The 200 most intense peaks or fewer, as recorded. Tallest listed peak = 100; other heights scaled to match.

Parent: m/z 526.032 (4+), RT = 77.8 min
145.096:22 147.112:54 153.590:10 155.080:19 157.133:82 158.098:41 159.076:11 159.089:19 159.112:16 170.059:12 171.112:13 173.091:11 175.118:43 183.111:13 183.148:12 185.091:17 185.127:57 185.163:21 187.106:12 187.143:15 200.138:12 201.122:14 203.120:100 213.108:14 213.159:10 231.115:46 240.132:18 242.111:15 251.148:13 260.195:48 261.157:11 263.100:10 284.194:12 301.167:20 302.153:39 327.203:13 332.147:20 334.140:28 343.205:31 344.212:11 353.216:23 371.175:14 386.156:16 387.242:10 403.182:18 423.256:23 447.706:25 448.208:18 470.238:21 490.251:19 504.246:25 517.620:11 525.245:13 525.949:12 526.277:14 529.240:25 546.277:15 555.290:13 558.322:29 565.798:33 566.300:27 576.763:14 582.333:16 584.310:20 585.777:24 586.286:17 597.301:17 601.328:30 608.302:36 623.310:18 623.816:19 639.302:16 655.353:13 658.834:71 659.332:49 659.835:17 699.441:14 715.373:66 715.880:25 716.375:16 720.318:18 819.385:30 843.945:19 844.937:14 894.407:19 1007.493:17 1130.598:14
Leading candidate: MVALASVLADGVREEHYLK, probability 99%
Formula: C93H153N25O28S; Theoretical neutral mass: 2100.1038 Da; Protein: L-2-hydroxyglutarate oxidase (NITMOv2_3317, A0A0K2GFH2); Location: 321-339; Taxon: Nitrospira moscoviensis; Measured neutral mass: 2100.099 Da
Fragment annotation: 147.112 (y1 +K); 260.195 (y2 +L); 423.256 (y3 +Y); 1130.598 (y9); 565.798 (y9^2); 623.310 (y10^2 +D); 658.834 (y11^2 +A); 715.373 (y12^2 +L); 843.945 (y15^2 +ASV); 231.115 (b2 +MV); 302.153 (b3 +A); 213.108 (b2-H2O); 555.290 (b6-H2O); 203.120 (a2); 284.194 (int(VAL)); 566.300 (y9^2 M+1); 623.816 (y10^2 M+1); 659.332 (y11^2 M+1); 659.835 (y11^2 M+2); 715.880 (y12^2 M+1); 716.375 (y12^2 M+2)

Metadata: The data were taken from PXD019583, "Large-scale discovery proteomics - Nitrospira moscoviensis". The sample material stems from Nitrospira moscoviensis. Recorded for this sample: run type: fraction series; strain: M-1; genome: NZ_CP011801.1; material: cells; medium: NOB mineral salts medium with nitrite; setting: membrane bioreactor, steady state; extract: soluble protein fraction, high pH reversed-phase fractionated; fraction: high pH fraction 6. For digestion, trypsin was used. Source instrument: Q Exactive.